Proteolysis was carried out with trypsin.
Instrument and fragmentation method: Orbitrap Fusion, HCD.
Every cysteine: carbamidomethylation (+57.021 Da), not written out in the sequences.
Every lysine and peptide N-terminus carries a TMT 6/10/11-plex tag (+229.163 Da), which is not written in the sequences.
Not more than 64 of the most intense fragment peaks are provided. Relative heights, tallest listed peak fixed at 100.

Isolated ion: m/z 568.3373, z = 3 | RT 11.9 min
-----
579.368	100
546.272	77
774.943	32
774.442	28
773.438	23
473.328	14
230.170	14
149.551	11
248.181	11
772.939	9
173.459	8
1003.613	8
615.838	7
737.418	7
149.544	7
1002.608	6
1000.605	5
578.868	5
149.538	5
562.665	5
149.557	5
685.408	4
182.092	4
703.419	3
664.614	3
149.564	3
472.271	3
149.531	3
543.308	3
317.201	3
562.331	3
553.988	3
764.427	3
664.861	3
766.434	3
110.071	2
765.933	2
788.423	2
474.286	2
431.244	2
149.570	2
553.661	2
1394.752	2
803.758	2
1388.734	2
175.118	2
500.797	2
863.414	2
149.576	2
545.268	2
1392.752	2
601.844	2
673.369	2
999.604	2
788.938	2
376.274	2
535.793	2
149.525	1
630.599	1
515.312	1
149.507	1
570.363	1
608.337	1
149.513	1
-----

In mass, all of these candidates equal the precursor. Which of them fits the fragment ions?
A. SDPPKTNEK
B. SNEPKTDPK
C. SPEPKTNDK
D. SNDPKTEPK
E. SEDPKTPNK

Answer: D
Ion matches (b and y): 2 for A, 5 for B, 3 for C, 9 for D and 2 for E.

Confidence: 0.99
Explained peaks:
y6^2 579.368
b3 546.272
y2 473.328
cleaved tag 230.170
b7^2 615.838
p-NH3^3 562.665
y4-H2O 685.408
y4 703.419
b1 317.201
p-H2O^3 562.331
b2 431.244
b5^2 500.797
y1 376.274
y6-H2O^2 570.363